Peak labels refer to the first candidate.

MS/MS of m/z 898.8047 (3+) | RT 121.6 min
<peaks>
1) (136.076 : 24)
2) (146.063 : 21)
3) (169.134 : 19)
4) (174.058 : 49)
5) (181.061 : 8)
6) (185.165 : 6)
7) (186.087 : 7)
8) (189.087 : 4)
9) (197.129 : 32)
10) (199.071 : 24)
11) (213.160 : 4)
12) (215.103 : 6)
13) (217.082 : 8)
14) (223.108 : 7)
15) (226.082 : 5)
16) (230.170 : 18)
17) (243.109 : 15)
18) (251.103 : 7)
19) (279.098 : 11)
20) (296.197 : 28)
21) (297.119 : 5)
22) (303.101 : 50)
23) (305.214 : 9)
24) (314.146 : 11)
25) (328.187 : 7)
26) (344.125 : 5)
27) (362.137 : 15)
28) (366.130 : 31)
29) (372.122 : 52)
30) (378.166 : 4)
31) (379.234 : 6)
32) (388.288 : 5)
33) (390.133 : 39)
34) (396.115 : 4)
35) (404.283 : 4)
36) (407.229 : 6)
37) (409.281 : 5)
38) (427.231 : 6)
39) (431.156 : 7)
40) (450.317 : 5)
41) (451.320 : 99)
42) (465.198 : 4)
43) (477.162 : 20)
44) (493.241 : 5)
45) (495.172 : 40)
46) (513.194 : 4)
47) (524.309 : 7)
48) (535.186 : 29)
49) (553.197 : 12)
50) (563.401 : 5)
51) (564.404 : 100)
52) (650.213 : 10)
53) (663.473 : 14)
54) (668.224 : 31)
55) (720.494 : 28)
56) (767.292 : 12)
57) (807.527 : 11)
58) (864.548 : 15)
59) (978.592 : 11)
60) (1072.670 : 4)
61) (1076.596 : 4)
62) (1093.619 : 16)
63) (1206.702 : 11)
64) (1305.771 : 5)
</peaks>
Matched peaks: Y immonium = 136.076, a1 = 146.063, internal PV-CO = 169.134, b1 = 174.058, internal VI-CO = 185.165, internal AN = 186.087, internal ES-CO = 189.087, internal PV = 197.129, internal ES-H2O = 199.071, internal VI = 213.160, internal DV = 215.103, internal ES = 217.082, internal SY-CO = 223.108, internal NQ = 243.109, internal SY = 251.103, internal YD = 279.098, internal PVV = 296.197, b2 = 303.101, intact tag = 305.214, internal ANQ = 314.146, internal DVI = 328.187, a3 = 362.137, internal SYD = 366.130, b3-H2O = 372.122, internal YDV = 378.166, b3 = 390.133, internal PVVI = 409.281, internal IANQ = 427.231, y1 = 451.320, internal SYDV = 465.198, internal ESYD = 495.172, internal PVVID = 524.309, b4-H2O = 535.186, b4 = 553.197, y2 = 564.404, b5-H2O = 650.213, y3 = 663.473, b5 = 668.224, y4 = 720.494, b6 = 767.292, y5 = 807.527, y6 = 864.548, y7 = 978.592, y8-NH3 = 1076.596, y8 = 1093.619, y9 = 1206.702, y10 = 1305.771
Proposed peptide: [Acetyl]-MESYDVIANQPVVIDNGSGVIK[TMTpro], 0.99
Modifications: acetylation on the N-terminus and a TMTpro tag on K22
Precursor mass error: +0.6 ppm
Share of listed intensity explained: 89%
Bonds covered: 16 of 21
Neutral mass: 2693.392 Da
Stretches of unproven order: I7-V12

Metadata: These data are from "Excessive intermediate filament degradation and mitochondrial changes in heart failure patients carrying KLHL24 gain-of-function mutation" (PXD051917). The biological source of the sample is Homo sapiens. Cardiomyocytes were lysed in SDS, reduced, alkylated, digested with trypsin, labelled with TMTpro, pooled and split into 20 high-pH fractions. FFPE heart tissue was digested label-free. Both were run on nanoLC C18 with Orbitrap Exploris 480 DDA. Protease: trypsin. Acquired on Orbitrap Exploris 480 with HCD.